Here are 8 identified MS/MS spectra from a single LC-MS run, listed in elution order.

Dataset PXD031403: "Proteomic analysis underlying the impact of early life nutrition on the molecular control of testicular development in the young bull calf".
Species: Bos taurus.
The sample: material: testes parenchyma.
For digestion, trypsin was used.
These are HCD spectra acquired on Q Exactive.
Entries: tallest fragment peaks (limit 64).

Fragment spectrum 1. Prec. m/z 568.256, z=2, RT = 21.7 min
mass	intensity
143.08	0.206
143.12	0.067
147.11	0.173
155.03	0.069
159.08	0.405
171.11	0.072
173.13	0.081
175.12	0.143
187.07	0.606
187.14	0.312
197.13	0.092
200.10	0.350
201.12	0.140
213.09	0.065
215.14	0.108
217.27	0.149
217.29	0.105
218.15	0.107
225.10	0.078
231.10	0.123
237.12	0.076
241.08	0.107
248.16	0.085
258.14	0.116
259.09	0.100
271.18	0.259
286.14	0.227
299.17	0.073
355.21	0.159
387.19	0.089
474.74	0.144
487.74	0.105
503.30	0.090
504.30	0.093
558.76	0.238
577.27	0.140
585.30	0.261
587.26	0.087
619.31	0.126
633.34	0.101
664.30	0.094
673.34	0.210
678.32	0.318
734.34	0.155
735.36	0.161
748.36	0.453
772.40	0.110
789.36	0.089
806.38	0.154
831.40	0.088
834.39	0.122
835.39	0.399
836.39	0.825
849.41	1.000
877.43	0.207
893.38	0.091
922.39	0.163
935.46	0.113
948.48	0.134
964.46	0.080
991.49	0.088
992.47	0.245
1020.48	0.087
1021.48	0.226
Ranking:
- EEAQTC[Carbamidomethyl]LER (90%)
Matched intensity: 12%
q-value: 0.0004
Annotation:
| m/z | ion |
|---|---|
| 678.32 | y5 |
| 877.43 | y7 |
| 806.38 | y6 |
| 175.12 | y1 |
| 577.27 | y4 |
| 231.10 | a2 |
| 241.08 | b2-H2O |
| 259.09 | b2 |
| 789.36 | y6-NH3 |
Likely also present: DAVTYTEHAK/2 at m/z 567.78, with y1 147.11, b2 187.07, y2 218.15, b3 286.14, y3 355.21, b4 387.19, y5 585.30, y6 748.36, y7 849.41, y8 948.48

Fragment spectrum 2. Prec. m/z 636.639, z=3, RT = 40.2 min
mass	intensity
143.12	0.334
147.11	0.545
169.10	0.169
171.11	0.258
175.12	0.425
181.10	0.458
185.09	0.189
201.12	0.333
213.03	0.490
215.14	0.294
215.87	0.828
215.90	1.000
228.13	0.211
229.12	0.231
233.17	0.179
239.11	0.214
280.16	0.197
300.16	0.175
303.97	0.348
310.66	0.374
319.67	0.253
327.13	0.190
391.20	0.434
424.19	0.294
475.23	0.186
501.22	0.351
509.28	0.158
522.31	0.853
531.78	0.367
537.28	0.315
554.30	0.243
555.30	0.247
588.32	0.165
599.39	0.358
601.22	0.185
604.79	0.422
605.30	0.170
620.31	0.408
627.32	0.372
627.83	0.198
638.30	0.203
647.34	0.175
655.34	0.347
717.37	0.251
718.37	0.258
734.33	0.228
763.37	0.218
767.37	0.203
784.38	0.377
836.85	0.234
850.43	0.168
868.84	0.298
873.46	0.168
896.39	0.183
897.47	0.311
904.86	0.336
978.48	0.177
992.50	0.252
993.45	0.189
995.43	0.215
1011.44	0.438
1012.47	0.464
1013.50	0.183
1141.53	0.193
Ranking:
- HTGQITEEDLEEEHIK (99%)
Matched intensity: 26%
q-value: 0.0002
Annotation:
| m/z | ion |
|---|---|
| 147.11 | y1 |
| 1011.44 | b9 |
| 620.31 | b6-H2O |
| 784.38 | y6 |
| 310.66 | b6-H2O²⁺ |
| 501.22 | int. LEEE |
| 655.34 | y5 |
| 537.28 | b5 |
| 897.47 | y7 |
| 424.19 | b4 |
| 319.67 | b6²⁺ |
| 734.33 | y12-NH3²⁺ |
| 239.11 | b2 |
| 767.37 | b7 |
| 1141.53 | y9 |
| 509.28 | a5 |

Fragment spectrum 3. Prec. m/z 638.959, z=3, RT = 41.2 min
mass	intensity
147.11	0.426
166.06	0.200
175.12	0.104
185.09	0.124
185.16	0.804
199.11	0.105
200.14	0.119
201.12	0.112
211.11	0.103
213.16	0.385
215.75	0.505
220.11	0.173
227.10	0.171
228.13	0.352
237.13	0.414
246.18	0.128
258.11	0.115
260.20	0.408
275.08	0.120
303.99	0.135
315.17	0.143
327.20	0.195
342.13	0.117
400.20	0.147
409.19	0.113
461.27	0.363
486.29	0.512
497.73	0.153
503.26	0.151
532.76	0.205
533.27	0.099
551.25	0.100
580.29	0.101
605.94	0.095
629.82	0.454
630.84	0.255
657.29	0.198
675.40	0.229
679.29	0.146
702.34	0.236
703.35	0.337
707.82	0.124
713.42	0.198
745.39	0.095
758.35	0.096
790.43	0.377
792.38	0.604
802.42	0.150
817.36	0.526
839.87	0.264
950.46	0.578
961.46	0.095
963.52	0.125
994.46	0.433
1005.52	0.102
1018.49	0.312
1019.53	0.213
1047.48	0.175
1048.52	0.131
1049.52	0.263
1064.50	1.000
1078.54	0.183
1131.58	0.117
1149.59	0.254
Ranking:
- VHYTTPDFHPEGAGAC[Carbamidomethyl]R (90%)
Matched intensity: 14%
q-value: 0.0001
Annotation:
| m/z | ion |
|---|---|
| 817.36 | y8 |
| 237.13 | b2 |
| 839.87 | y15²⁺ |
| 657.29 | y12²⁺ |
| 400.20 | b3 |
| 707.82 | y13²⁺ |
| 409.19 | y8²⁺ |
| 175.12 | y1 |
| 551.25 | y10²⁺ |
| 758.35 | y14²⁺ |
| 605.94 | y16³⁺ |
| 961.46 | b8 |

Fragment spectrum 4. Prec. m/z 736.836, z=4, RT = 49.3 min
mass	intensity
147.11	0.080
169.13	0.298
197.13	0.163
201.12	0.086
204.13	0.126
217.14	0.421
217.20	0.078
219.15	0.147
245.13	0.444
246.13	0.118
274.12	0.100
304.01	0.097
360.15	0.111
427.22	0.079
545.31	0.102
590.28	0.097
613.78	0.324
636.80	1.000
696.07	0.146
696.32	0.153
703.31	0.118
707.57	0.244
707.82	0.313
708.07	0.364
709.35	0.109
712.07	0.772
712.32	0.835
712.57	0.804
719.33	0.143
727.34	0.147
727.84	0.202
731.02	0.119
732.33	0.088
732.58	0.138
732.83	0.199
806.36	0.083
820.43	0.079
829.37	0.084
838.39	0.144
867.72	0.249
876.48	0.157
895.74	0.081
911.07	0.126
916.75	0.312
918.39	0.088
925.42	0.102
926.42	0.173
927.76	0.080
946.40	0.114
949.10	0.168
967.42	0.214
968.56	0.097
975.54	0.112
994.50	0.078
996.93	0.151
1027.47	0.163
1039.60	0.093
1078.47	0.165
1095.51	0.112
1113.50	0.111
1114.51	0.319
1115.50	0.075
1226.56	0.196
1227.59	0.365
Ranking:
- VPFDAATLHTSTAM[Oxidation]AAQHGMDDDGRGQK (85%)
Matched intensity: 41%
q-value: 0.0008
Annotation:
| m/z | ion |
|---|---|
| 712.32 | y27⁴⁺ 13C |
| 712.57 | y27⁴⁺ 13C2 |
| 712.07 | y27⁴⁺ |
| 707.82 | y13²⁺ |
| 916.75 | y26³⁺ |
| 169.13 | a2 |
| 867.72 | y25³⁺ |
| 732.83 | precursor-NH3⁴⁺ 13C |
| 949.10 | y27³⁺ |
| 1078.47 | y10 |
| 197.13 | b2 |
| 996.93 | y19²⁺ |
| 732.58 | precursor-NH3⁴⁺ |
| 946.40 | y18²⁺ |
| 360.15 | y10³⁺ |
| 1113.50 | y21-NH3²⁺ |
| 925.42 | b18-NH3²⁺ |
| 545.31 | y5 |
| 732.33 | precursor-H2O⁴⁺ |
| 829.37 | y24³⁺ |
| 147.11 | y1 |

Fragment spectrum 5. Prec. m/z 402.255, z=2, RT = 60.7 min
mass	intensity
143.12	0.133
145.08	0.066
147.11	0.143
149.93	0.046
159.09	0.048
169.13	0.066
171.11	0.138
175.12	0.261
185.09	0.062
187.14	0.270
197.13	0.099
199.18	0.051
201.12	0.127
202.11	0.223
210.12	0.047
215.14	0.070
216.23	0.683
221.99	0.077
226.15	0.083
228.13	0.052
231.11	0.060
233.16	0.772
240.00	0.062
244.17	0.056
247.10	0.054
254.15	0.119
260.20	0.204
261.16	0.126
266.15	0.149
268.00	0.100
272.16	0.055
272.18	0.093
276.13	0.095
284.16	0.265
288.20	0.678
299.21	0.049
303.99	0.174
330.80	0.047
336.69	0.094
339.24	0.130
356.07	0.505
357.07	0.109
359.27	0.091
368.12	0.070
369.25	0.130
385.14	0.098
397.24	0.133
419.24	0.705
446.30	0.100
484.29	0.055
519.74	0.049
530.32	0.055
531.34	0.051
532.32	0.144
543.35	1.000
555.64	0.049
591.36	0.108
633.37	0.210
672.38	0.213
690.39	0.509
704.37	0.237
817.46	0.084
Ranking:
- IFPSVIK (98%)
Matched intensity: 28%
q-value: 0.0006
Annotation:
| m/z | ion |
|---|---|
| 543.35 | y5 |
| 233.16 | a2 |
| 284.16 | int. PSV |
| 260.20 | y2 |
| 147.11 | y1 |
| 397.24 | int. PSVI |
| 261.16 | b2 |
| 446.30 | y4 |
| 272.18 | y5²⁺ |
| 359.27 | y3 |
| 215.14 | y4-NH3²⁺ |
Likely also present: LGTLPFR/2 at m/z 402.24, with b2 171.11, y1 175.12, b3 272.16, y3 419.24, y4 532.32, y5 633.37, y6 690.39

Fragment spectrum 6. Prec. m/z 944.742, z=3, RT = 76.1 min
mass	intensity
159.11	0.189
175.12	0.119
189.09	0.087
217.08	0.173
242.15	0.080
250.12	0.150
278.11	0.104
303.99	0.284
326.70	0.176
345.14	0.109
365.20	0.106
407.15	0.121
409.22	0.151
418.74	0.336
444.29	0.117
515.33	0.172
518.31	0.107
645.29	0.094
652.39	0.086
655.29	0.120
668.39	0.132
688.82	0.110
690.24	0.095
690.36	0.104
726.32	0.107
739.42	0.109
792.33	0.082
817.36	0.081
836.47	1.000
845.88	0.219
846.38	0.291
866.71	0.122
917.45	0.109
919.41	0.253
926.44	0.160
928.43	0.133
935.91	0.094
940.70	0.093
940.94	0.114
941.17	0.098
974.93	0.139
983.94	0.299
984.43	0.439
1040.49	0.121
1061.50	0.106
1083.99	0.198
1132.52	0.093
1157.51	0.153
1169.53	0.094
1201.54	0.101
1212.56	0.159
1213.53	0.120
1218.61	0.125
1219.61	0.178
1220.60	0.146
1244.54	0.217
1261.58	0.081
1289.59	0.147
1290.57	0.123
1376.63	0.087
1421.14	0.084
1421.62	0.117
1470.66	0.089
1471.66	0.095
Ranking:
- SEQSSM[Oxidation]SIEFGQESPEHSLAMDFSR (99%)
Matched intensity: 35%
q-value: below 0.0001
Annotation:
| m/z | ion |
|---|---|
| 983.94 | y17²⁺ |
| 846.38 | y15²⁺ 13C |
| 919.41 | y16²⁺ |
| 845.88 | y15²⁺ |
| 1244.54 | y22²⁺ |
| 1083.99 | y19²⁺ |
| 217.08 | b2 |
| 926.44 | y8 |
| 1157.51 | y20²⁺ |
| 409.22 | y3 |
| 1289.59 | y11 |
| 974.93 | y17-H2O²⁺ |
| 1040.49 | y18²⁺ |
| 655.29 | y5 |
| 175.12 | y1 |
| 688.82 | y12²⁺ |
| 345.14 | b3 |
| 726.32 | y6 |
| 645.29 | y11²⁺ |
| 1376.63 | y12 |
| 189.09 | a2 |
| 817.36 | y14²⁺ |

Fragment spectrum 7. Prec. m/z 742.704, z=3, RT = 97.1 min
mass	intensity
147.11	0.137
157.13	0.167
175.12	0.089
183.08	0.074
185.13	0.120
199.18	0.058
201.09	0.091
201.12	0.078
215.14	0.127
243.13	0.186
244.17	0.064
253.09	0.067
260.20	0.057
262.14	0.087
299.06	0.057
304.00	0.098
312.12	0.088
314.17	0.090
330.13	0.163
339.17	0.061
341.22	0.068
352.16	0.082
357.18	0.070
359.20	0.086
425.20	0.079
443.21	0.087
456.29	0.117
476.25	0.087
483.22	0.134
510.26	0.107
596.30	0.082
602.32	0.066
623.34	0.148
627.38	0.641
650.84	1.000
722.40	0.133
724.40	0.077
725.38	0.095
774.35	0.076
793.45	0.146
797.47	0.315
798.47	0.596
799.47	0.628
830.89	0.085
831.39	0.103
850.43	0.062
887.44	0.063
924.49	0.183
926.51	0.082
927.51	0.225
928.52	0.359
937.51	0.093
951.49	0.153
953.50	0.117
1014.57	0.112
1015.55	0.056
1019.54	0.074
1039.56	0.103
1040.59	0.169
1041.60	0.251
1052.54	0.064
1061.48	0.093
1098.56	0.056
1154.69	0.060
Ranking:
- AIASNEATTSDLQMAVLSFEK (90%)
Matched intensity: 14%
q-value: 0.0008
Annotation:
| m/z | ion |
|---|---|
| 924.49 | y8 |
| 157.13 | a2 |
| 623.34 | y5 |
| 793.45 | y7 |
| 147.11 | y1 |
| 722.40 | y6 |
| 185.13 | b2 |
| 510.26 | y4 |
| 1061.48 | b11 |
| 1052.54 | y9 |
Likely also present: EAELLEPLMPAIR/2 at m/z 741.41, with y1 175.12, b2 201.09, b3 330.13, b4 443.21, y4 456.29, y7 797.47

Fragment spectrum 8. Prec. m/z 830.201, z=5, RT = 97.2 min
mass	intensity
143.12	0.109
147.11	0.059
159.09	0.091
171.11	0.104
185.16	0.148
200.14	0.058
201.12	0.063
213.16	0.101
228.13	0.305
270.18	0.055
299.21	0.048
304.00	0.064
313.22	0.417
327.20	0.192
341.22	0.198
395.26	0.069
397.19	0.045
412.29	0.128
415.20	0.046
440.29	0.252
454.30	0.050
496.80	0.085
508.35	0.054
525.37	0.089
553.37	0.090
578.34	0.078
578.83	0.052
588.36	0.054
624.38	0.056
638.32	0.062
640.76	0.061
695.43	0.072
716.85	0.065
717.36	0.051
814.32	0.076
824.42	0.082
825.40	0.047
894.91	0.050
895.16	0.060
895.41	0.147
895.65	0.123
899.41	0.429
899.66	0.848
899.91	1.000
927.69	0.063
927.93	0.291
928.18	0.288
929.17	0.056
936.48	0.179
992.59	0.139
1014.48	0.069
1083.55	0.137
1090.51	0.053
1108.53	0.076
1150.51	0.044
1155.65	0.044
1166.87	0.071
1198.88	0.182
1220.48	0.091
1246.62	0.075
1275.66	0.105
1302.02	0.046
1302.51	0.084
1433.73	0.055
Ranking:
- LGGIVLPNDGQC[Carbamidomethyl]HLENDVYTMSHYYDYPSIAHLVQK (90%)
Matched intensity: 34%
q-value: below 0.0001
Annotation:
| m/z | ion |
|---|---|
| 313.22 | a4 |
| 228.13 | b3 |
| 440.29 | b5 |
| 341.22 | b4 |
| 327.20 | int. GGIV |
| 1198.88 | y30³⁺ |
| 992.59 | y9 |
| 412.29 | a5 |
| 143.12 | a2 |
| 171.11 | b2 |
| 553.37 | b6 |
| 525.37 | a6 |
| 496.80 | y9²⁺ |
| 578.34 | y10²⁺ |
| 1108.53 | y18²⁺ |
| 695.43 | y6 |
| 147.11 | y1 |
| 200.14 | a3 |
| 624.38 | y5 |
| 1433.73 | y12 |
| 270.18 | int. GIV |
| 717.36 | y12²⁺ |
| 1155.65 | y10 |